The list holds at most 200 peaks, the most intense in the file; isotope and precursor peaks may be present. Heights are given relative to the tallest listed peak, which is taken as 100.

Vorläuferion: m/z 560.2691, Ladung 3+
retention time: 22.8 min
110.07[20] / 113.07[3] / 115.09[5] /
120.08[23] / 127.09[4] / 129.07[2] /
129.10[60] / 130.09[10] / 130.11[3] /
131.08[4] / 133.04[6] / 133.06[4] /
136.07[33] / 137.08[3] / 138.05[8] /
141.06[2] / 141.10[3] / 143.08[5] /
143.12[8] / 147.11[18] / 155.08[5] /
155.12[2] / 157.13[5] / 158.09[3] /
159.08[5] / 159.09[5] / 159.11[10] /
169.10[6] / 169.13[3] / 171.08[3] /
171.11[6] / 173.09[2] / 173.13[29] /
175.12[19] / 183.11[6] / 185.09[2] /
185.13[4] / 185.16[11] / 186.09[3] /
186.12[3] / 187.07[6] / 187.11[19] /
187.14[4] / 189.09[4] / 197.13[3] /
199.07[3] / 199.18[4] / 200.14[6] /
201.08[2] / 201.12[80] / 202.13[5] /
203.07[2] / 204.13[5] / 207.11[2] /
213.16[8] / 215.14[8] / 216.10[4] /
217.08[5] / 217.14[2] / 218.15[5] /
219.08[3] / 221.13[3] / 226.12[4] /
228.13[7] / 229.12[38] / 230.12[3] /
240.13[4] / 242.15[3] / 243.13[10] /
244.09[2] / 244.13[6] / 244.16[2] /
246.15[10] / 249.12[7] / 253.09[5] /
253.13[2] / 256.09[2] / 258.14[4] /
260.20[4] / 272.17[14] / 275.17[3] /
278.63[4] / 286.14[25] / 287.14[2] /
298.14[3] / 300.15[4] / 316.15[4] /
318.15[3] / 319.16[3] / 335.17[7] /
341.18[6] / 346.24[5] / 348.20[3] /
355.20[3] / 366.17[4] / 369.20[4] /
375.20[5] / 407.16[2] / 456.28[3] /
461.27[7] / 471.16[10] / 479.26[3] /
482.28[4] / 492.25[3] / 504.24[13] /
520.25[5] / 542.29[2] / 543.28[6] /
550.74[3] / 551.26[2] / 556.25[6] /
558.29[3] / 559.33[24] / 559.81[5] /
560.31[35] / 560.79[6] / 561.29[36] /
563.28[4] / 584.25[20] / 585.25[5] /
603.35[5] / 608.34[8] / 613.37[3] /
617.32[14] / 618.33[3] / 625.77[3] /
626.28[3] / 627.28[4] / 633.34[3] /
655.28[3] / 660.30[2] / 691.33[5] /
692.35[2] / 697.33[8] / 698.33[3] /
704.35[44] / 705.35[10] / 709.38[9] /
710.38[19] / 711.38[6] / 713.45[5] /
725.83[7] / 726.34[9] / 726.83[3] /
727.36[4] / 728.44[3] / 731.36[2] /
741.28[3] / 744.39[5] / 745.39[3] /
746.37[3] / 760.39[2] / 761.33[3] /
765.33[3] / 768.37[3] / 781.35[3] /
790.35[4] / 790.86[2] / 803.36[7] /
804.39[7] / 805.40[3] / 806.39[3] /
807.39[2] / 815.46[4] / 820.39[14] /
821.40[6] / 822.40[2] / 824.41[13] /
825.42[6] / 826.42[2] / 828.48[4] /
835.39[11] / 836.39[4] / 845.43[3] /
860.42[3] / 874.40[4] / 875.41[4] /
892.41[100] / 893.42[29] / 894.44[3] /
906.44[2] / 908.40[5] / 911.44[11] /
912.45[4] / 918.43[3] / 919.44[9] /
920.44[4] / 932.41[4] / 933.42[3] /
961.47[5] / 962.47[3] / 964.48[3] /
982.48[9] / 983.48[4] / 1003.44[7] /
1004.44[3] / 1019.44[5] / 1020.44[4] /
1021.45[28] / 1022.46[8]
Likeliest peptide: AM(+15.99)HDIIASDTFDKAK
Estimated confidence: 0.65
Next best: AM(+15.99)HDLIASDTFDKAK, probability 0.25
These differ only by I and L, which have the same mass.
Neutral mass: 1677.785 Da
Matched peaks for the first candidate: 110.07 [imm. H], 120.08 [imm. F], 129.10 [y1-H2O+], 130.09 [y1-NH3+], 130.11 [y1-H2O+ iso1], 147.11 [y1+], 155.08 [b2-CH4SO+], 200.14 [y2-H2O+], 201.12 [y2-NH3+], 202.13 [y2-NH3+ iso1], 218.15 [y2+], 219.08 [b2+], 346.24 [y3+], 355.20 [y6++], 366.17 [int. HDI], 407.16 [b4-CH4SO+], 461.27 [y4+], 471.16 [b4+], 479.26 [int. HDII], 520.25 [b5-CH4SO+], 556.25 [a5+], 584.25 [b5+], 585.25 [b5+ iso1], 608.34 [y5+], 697.33 [b6+], 698.33 [b6+ iso1], 709.38 [y6+], 768.37 [b7+], 804.39 [y14++], 824.41 [y7+], 825.42 [y7+ iso1], 911.44 [y8+], 912.45 [y8+ iso1], 964.48 [y9-H2O+], 982.48 [y9+], 983.48 [y9+ iso1]

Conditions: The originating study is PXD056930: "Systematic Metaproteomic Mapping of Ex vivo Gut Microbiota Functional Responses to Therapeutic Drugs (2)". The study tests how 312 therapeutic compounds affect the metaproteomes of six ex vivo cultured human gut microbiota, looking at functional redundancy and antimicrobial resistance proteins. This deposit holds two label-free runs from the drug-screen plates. Conditions of this sample: organism: human gut metagenome; material: feces (ex vivo cultured gut microbiota). Protease for the digest: trypsin. Which instrument and fragmentation? Orbitrap Exploris 480 and HCD.